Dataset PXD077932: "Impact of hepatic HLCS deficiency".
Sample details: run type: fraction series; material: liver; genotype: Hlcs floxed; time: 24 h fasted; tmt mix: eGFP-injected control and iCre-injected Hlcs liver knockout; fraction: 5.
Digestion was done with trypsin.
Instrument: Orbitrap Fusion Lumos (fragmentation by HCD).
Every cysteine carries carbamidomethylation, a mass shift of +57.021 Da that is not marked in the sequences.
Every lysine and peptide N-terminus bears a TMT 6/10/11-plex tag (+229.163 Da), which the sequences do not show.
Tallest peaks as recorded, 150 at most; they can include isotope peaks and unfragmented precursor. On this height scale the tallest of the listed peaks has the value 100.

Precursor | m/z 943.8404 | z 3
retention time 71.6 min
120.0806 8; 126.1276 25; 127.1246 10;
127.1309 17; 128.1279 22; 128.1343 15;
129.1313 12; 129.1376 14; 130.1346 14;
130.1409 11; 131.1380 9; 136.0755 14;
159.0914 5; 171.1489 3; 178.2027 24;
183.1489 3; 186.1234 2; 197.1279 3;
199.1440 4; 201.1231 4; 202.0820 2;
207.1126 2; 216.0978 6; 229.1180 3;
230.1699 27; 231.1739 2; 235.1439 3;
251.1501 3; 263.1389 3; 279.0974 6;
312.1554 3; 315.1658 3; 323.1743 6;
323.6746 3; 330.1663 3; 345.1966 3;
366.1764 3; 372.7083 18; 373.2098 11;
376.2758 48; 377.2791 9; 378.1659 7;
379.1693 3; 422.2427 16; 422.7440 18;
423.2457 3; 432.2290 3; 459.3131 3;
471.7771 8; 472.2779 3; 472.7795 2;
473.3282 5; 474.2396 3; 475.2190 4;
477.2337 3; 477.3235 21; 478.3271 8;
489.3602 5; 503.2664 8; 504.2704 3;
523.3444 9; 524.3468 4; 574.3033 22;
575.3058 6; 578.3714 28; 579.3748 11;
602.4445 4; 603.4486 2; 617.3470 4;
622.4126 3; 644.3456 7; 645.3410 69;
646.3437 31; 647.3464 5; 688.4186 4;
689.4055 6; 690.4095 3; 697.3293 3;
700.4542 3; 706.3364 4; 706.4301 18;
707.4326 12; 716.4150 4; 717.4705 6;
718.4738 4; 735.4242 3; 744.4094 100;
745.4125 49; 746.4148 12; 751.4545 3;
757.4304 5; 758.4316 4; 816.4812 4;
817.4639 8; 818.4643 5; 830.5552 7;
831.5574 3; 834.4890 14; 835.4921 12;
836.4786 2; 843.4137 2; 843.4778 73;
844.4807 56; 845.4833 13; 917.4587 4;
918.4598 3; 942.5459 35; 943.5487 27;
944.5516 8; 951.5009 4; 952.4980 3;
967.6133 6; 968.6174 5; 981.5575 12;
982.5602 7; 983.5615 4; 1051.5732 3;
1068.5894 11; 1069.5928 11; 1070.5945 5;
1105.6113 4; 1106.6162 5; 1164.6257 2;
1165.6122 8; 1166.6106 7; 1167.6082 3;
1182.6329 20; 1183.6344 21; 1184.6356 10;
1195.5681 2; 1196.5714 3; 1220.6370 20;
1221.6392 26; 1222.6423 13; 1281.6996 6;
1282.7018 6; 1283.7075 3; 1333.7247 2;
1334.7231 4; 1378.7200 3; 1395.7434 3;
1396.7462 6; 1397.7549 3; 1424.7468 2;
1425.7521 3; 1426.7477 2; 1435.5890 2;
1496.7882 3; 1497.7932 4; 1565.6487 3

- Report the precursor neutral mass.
  In daltons, 2828.499, from (m/z − 1.00728) × 3.

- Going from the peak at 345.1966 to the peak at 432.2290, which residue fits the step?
  Taking the difference yields 87.0324, in agreement with serine (S), residue mass 87.0320.

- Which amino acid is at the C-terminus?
  K (lysine).

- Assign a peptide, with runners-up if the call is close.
  1. DSAAAVVVYDITNVNSFQQTTK	99%

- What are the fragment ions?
  120.0806 imm F
126.1276 reporter ion
127.1246 reporter ion
127.1309 reporter ion
128.1279 reporter ion
128.1343 reporter ion
129.1313 reporter ion
129.1376 reporter ion
130.1346 reporter ion
130.1409 reporter ion
131.1380 reporter ion
136.0755 imm Y
171.1489 int. VV-CO
199.1440 int. VV
201.1231 int. DI-CO
202.0820 int. NS
216.0978 int. TN
229.1180 int. DI
230.1699 tag ion
231.1739 tag ion+i
235.1439 int. VY-CO
263.1389 int. VY
279.0974 int. YD
312.1554 int. DIT-H2O
315.1658 int. TNV
330.1663 int. DIT
345.1966 b1
376.2758 y1
377.2791 y1+i
378.1659 int. VYD
379.1693 int. VYD+i
432.2290 b2
459.3131 y2-H2O
477.2337 int. VVYD
477.3235 y2
478.3271 y2+i
503.2664 b3
504.2704 b3+i
574.3033 b4
575.3058 b4+i
578.3714 y3
579.3748 y3+i
617.3470 a5
645.3410 b5
646.3437 b5+i
647.3464 b5+2i
688.4186 y4-H2O
689.4055 y4-NH3
690.4095 y4-NH3+i
706.4301 y4
707.4326 y4+i
716.4150 a6
744.4094 b6
745.4125 b6+i
746.4148 b6+2i
816.4812 y5-H2O
817.4639 y5-NH3
818.4643 y5-NH3+i
834.4890 y5
835.4921 y5+i
843.4778 b7
844.4807 b7+i
845.4833 b7+2i
981.5575 y6
982.5602 y6+i
983.5615 y6+2i
1068.5894 y7
1069.5928 y7+i
1070.5945 y7+2i
1105.6113 b9
1164.6257 y8-H2O
1165.6122 y8-NH3
1166.6106 y8-NH3+i
1167.6082 y8-NH3+2i
1182.6329 y8
1183.6344 y8+i
1184.6356 y8+2i
1220.6370 b10
1221.6392 b10+i
1222.6423 b10+2i
1281.6996 y9
1282.7018 y9+i
1283.7075 y9+2i
1333.7247 b11
1378.7200 y10-NH3
1395.7434 y10
1496.7882 y11
1497.7932 y11+i